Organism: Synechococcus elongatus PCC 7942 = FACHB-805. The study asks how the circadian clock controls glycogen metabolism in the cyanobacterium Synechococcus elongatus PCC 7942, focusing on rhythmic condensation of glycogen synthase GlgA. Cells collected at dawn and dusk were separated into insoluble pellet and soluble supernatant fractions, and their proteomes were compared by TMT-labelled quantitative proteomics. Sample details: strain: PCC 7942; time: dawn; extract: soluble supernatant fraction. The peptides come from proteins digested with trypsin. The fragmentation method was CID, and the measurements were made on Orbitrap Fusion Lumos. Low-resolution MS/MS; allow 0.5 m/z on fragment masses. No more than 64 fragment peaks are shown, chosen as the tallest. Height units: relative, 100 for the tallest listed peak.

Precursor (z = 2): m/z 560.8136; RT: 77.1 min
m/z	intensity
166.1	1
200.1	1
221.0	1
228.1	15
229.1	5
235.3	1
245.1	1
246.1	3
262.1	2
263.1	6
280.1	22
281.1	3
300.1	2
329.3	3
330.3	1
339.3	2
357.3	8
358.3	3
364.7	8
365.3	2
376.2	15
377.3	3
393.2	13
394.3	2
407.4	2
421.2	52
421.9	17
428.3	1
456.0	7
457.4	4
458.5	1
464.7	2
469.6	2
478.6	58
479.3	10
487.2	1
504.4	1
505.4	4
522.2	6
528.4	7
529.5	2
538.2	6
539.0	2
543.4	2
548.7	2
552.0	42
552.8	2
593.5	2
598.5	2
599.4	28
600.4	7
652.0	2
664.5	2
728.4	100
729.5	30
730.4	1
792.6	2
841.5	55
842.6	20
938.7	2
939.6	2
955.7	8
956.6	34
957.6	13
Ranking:
- [TMT6plex]-VQAAELNF: 0.99
Modifications: a TMT 6/10/11-plex tag on the N-terminus
Error: -0.1 ppm
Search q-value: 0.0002
Protein: Cytochrome f (petA, Q31NV8)
Protein positions: 317-324
Organism: Synechococcus elongatus
Measured neutral mass: 1119.613 Da
Identified fragments:
* 728.4 = b5
* 841.5 = b6
* 552.0 = parent-H2O++
* 729.5 = b5 13C
* 599.4 = b4
* 280.1 = y2
* 842.6 = b6 13C
* 376.2 = y3-NH3
* 393.2 = y3
* 955.7 = b7
* 600.4 = b4 13C
* 528.4 = b3
* 522.2 = y4
* 263.1 = y2-NH3
* 457.4 = b2
* 377.3 = y3-NH3 13C
* 329.3 = b1
* 938.7 = b7-NH3
* 394.3 = y3 13C
* 529.5 = b3 13C
* 262.1 = y2-H2O
* 939.6 = b7-NH3 13C
* 458.5 = b2 13C
* 166.1 = y1